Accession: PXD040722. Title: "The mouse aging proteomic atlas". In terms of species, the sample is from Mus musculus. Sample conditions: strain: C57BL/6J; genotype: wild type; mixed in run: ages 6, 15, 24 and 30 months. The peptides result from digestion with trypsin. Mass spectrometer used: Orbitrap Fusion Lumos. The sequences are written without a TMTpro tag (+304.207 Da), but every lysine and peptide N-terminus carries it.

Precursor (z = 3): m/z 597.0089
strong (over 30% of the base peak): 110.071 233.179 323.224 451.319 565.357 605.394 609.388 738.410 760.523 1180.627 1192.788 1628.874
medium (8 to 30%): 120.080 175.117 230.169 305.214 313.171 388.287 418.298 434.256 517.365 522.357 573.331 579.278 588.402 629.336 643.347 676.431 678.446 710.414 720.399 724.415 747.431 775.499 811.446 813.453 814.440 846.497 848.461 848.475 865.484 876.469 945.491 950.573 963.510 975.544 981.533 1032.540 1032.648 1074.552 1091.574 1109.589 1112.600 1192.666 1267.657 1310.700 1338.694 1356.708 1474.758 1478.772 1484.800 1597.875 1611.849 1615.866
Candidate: REFQLSDSAK
Estimated probability: 0.99
Could also be: none
Modified residues: only the fixed ones
Elemental formula: C66[13C]14H131N17[15N]4O24
Calculated mass: 1788.0027 Da
Error: +1.2 ppm
Backbone bonds with an ion: 6 of 9
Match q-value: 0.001
Protein: Guanine nucleotide-binding protein subunit alpha-11 (Gna11, P21278)
What each peak is: [(120.080, "Imm-F"), (305.214, "tag ion"), (451.319, "y1"), (522.357, "y2"), (573.331, "b2-NH3"), (609.388, "y3"), (720.399, "b3-NH3"), (724.415, "y4"), (811.446, "y5"), (848.461, "b4-NH3"), (865.484, "b4"), (1180.627, "b7"), (1267.657, "b8"), (1310.700, "y9-H2O"), (1338.694, "b9")]